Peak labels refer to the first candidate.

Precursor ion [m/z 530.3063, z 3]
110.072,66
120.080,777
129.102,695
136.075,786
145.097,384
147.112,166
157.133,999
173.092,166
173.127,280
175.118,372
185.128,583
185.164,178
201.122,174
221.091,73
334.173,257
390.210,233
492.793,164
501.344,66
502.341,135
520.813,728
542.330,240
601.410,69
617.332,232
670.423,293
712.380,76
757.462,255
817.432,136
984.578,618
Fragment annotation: imm. Y (136.075), y_1-H2O (129.102), y_10 (984.578), a_2 (145.097), y_6 (670.423), internal GYL (334.173), y_7 (757.462), y_11²⁺ (542.330), y_1 (147.112), b_2 (173.092), y_10²⁺ (492.793)
Interpretation: ATGYLVGGISPLGQKK - 0.90
PTMs: none; Error: -0.9 ppm; Backbone bonds with an ion: 6 of 15; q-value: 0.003; Protein: Cys-tRNA(Pro)/Cys-tRNA(Cys) deacylase (ybaK, Q88NX6); Order not shown by the fragments: A1-T2, G3-L5, G7-I9, P11-K15

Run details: In terms of species, the sample is from Pseudomonas putida KT2440. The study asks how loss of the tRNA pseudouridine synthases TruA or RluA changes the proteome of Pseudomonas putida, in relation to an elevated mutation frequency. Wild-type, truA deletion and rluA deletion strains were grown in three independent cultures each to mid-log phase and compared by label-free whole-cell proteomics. Sample details: strain: PaW85 (KT2440 isogenic); material: whole cells; genotype: rluA deletion; medium: M9 glucose + casamino acids; time: mid-log phase. Digestion enzyme: trypsin. Instrument = LTQ Orbitrap XL.